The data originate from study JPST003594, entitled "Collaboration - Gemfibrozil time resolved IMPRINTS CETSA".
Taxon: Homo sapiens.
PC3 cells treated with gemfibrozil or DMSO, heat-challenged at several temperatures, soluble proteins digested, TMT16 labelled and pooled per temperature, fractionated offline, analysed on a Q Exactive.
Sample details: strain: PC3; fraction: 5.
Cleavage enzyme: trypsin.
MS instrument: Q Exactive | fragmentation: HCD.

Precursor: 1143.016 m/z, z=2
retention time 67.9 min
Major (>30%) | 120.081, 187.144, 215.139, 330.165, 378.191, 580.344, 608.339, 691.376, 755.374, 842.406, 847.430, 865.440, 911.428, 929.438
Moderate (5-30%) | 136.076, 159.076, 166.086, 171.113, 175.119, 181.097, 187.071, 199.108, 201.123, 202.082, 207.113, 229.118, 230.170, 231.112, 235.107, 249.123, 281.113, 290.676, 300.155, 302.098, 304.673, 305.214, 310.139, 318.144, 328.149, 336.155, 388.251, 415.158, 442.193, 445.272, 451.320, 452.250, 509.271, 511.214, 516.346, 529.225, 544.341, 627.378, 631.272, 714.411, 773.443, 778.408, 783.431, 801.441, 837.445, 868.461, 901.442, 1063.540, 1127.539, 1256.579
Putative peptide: [TMTpro]-M[Oxidation]GVM[Oxidation]SSPTENSFTLDADF (prob. 99%)
Modifications: a TMTpro tag on the N-terminus, oxidation on M1 and oxidation on M4
Elemental formula: C91[13C]7H150N20[15N]2O36S2
Calculated mass: 2284.0200 Da
Matched intensity: 59%
Backbone bonds with an ion: 10 of 17
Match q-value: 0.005
Protein's organism: Homo sapiens
Precursor neutral mass: 2284.017 Da
Order taken from the database: P7-T8, N10-A16
Annotation: {"y1": 166.086, "y2": 281.113, "b1": 452.250, "b2": 509.271, "b3": 608.339, "b4": 755.374, "b5": 842.406, "b6": 929.438, "b8": 1127.539, "b9": 1256.579, "b2-CH4SO": 445.272, "b3-CH4SO": 544.341, "b4-CH4SO": 691.376, "b5-CH4SO": 778.408, "b6-CH4SO": 865.440, "b6-H2O": 911.428, "b8-CH4SO": 1063.540, "a3": 580.344, "a6": 901.442, "int LDA": 300.155, "int DAD": 302.098, "int PTE-H2O": 310.139, "int SFT-H2O": 318.144, "int PTE": 328.149, "int TLD": 330.165, "int SFT": 336.155, "int PTEN": 442.193, "int PTENS": 529.225, "Imm-F": 120.081, "intact tag": 305.214}